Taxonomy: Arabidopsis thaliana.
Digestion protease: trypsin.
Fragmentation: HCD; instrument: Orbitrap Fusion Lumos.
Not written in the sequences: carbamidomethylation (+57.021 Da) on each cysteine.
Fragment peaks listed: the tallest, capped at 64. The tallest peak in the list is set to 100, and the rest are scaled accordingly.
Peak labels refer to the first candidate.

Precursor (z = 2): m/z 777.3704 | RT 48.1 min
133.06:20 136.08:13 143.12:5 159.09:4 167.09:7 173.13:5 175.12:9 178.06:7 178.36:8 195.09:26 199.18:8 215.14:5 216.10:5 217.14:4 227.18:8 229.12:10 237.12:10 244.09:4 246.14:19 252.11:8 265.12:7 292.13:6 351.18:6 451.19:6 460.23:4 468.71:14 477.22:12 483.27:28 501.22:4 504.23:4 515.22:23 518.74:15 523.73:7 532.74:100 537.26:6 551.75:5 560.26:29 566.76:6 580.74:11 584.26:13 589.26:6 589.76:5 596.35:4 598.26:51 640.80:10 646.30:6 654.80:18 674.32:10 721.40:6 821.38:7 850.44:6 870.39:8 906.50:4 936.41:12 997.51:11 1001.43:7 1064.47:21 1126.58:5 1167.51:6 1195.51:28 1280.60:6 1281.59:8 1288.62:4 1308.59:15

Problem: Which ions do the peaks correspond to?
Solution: b9++ at 532.74, b10++ at 598.26, b10 at 1195.51, b2 at 195.09, b9 at 1064.47, y1 at 133.06, y2 at 246.14, b11++ at 654.80, b11 at 1308.59, b8++ at 468.71, b8 at 936.41, b6 at 674.32, y2-NH3 at 229.12, b3 at 252.11, internal LL at 227.18, internal LL-CO at 199.18, a11 iso1 at 1281.59, b7 at 821.38, b9-H2O++ at 523.73, a2 at 167.09, a10 at 1167.51, b5 at 537.26, b4 at 351.18, a11 at 1280.60, internal DQ-CO at 216.10, imm W at 159.09, internal DQ at 244.09

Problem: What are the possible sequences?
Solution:
* GHGVWHFDQMLLN 0.99

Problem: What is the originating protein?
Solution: Ferritin-1, chloroplastic (FER1, Q39101), residues 243 to 255 (shared; other genes: 7).

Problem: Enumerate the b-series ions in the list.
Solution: b2, b3, b4, b5, b6, b7, b8, b9, b10 and b11.

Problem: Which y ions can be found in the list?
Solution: y1 and y2.